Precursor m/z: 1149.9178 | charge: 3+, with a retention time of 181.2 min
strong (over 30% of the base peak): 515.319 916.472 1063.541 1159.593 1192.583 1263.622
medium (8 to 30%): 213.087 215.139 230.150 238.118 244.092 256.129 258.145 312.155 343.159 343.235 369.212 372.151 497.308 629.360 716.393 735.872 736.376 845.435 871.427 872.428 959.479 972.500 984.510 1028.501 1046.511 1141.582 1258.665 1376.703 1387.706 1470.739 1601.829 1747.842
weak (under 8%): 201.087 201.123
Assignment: TKLGNSETQSIVETIVNEQLAEFAESNPGTLK
Posterior probability: 99%
Formula: C148H243N39O55; Calculated monoisotopic mass: 3446.7417 Da; Error: -2.9 ppm; Intensity explained: 90%; Protein: DNA gyrase subunit B (gyrB, Q8KAA3); Residues: 346-377
Peak labels:
201.087: internal AE
201.123: y4-17(2+)
215.139: internal TI
230.150: b2
238.118: internal PGT-18
244.092: internal NE
256.129: internal PGT
343.159: internal VNE
343.235: b3
369.212: internal PGTL
372.151: internal NEQ
497.308: y5-18
515.319: y5
629.360: y6
716.393: y7
735.872: b14-18(2+)
736.376: b14-18(2+) M+1
845.435: y8
916.472: y9
959.479: b9
972.500: b18(2+)
1028.501: b10-18
1046.511: b10
1063.541: y10
1141.582: b11-18
1159.593: b11
1192.583: y11
1258.665: b12
1263.622: y12
1376.703: y13
1387.706: b13
1470.739: b14-18
1601.829: b15
1747.842: y16

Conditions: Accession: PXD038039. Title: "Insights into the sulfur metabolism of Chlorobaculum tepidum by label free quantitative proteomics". The sample was obtained from Chlorobaculum tepidum TLS. Sample conditions: material: whole cell lysate; time: 20 hours post incubation. For digestion, trypsin was used. The fragmentation method was HCD.